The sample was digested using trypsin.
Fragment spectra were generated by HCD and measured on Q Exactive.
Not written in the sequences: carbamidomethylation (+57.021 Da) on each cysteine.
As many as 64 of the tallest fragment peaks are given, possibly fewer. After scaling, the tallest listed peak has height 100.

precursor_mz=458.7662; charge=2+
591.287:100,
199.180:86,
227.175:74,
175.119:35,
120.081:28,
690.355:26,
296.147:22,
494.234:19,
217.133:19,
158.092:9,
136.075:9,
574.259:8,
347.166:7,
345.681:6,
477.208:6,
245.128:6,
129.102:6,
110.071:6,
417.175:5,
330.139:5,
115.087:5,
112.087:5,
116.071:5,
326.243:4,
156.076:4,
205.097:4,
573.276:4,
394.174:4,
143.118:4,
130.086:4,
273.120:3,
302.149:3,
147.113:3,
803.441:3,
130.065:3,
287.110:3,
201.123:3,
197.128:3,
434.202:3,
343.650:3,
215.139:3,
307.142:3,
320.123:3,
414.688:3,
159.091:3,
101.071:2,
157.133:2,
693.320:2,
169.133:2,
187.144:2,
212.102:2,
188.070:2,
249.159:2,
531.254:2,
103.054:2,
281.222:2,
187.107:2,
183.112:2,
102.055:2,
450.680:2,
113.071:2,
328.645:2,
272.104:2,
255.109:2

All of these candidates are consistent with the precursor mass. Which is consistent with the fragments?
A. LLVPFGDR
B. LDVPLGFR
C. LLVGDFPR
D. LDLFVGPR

Candidate A: LLVPFGDR.

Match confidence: confident
Fragment ions:
112.09	immonium R-NH3
120.08	immonium F
158.09	y(1)-NH3
169.13	VP-CO internal
175.12	y(1)
197.13	VP internal
199.18	a(2)
205.10	FG internal
217.13	PF-CO internal
227.18	b(2)
245.13	PF internal
273.12	y(2)-NH3
296.15	y(5)++
302.15	PFG internal
320.12	FGD internal
326.24	b(3)
330.14	y(3)-NH3
345.68	y(6)++
347.17	y(3)
417.18	PFGD internal
477.21	y(4)-NH3
494.23	y(4)
573.28	y(5)-H2O
574.26	y(5)-NH3
591.29	y(5)
690.36	y(6)
803.44	y(7)